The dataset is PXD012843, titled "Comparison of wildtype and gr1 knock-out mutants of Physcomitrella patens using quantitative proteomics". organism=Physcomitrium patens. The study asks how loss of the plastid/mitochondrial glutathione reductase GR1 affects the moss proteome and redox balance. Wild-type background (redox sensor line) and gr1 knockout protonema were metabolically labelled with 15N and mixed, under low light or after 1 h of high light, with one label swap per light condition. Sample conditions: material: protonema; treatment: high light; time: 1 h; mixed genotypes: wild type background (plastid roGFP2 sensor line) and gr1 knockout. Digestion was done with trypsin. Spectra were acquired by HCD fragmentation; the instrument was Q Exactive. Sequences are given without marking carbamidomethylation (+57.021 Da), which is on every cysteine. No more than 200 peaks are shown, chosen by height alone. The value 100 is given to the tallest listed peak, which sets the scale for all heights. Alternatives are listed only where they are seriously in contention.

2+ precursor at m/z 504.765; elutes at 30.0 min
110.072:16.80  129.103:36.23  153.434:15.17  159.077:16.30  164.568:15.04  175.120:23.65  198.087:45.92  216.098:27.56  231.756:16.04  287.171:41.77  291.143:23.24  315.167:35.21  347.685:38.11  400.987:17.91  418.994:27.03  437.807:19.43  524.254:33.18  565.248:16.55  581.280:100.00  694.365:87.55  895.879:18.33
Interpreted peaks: 110.07 (imm H); 159.08 (b2); 175.12 (y1); 198.09 (b3-H2O); 216.10 (b3); 287.17 (a4); 291.14 (y5(2+)); 315.17 (b4); 347.69 (y6(2+)); 524.25 (y4); 581.28 (y5); 694.37 (y6)
Likeliest peptide: ASGVIGPHDR, 99%
Modifications: none | Monoisotopic mass: 1007.5148 Da | Share of listed intensity explained: 73% | Protein's organism: Physcomitrium patens | Order taken from the database: A1-S2, P7-D9